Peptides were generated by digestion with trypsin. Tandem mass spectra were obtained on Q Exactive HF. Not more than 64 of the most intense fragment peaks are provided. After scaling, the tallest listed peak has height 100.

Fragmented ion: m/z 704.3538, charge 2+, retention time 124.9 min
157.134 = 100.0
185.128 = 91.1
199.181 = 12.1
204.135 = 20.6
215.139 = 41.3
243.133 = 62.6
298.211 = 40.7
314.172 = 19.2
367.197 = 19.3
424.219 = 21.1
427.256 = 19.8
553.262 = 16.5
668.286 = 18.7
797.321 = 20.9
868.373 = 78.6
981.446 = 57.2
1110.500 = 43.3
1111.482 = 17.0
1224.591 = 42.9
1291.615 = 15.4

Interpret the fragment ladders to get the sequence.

Given a precursor m/z of 704.3538 and a charge of 2+, the neutral mass equals 1406.693 Da.

Starting from water plus a proton (19.018), the y series reads from the C-terminus:
y2 204.135: +185.117 = a gap, perhaps G + K
y3 367.197: +163.062 = Y
y4 424.219: +57.022 = G
y5 553.262: +129.043 = E
y6 668.286: +115.024 = D
y7 797.321: +129.035 = E
y8 868.373: +71.052 = A
y9 981.446: +113.073 = L/I
y10 1110.500: +129.054 = E
Between the last y ion and the whole peptide (MH+): 297.20 = unidentified residues

Stepping through the b ions from the N-terminus, beginning from a proton (1.007):
b2 185.128: +184.121 = a gap, perhaps A + L/I
b3 298.211: +113.083 = L/I
b4 427.256: +129.045 = E

Together the steps give {184.121}LELAEDEGY{185.117}, with each open stretch written as its mass. Leu and Ile weigh the same, so both are written L.

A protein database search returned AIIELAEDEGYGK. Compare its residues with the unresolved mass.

Gap 184.121 -> AI (184.121)
Gap 185.117 -> GK (185.116)
Its calculated mass is 1406.693 Da, and the precursor gives 1406.693.

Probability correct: 99%
Ion assignments: 204.135 y2, 367.197 y3, 424.219 y4, 553.262 y5, 668.286 y6, 797.321 y7, 868.373 y8, 981.446 y9, 1110.500 y10, 185.128 b2, 298.211 b3, 427.256 b4, 157.134 a2, 215.139 internal IE-CO, 243.133 internal IE, 314.172 internal ELA